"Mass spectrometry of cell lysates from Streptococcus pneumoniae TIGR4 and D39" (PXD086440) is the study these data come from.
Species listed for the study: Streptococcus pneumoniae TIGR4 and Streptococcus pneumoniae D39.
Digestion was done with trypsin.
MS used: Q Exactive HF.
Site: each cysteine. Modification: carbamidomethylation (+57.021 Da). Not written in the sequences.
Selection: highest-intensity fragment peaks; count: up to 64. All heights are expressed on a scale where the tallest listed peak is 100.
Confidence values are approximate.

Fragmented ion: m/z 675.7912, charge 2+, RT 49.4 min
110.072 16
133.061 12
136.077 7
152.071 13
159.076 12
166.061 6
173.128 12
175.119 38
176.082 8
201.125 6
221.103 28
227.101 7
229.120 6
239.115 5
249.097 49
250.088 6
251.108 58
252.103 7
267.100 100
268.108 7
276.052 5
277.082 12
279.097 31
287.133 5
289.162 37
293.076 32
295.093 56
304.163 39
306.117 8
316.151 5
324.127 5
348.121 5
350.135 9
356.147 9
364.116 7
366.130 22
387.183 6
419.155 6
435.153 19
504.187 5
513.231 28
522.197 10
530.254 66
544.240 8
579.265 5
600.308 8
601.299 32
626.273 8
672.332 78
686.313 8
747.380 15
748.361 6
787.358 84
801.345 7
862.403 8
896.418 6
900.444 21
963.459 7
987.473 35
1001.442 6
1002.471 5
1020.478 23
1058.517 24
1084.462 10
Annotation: [(175.119, "y1 +R"), (289.162, "y2 +N"), (1084.462, "y9"), (324.127, "b3 +EHG"), (600.308, "y5-CH4SO"), (747.380, "y6-CH4SO"), (862.403, "y7-CH4SO"), (963.459, "y8-CH4SO"), (1020.478, "y9-CH4SO"), (249.097, "b2-H2O"), (306.117, "b3-H2O"), (522.197, "b5-H2O"), (239.115, "a2"), (110.072, "immonium H")]
Peptide call: EHGTDFLM[+15.9949]DNR, fairly high, 90%
Modifications: oxidation on M8
Chemical formula: C55H83N17O21S
Calculated monoisotopic mass: 1349.5670 Da
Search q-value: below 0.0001
From protein: Asparagine--tRNA ligase (asnS, Q04JK7)
Protein positions: 117-127
Order not shown by the fragments: E1-H2, T4-D9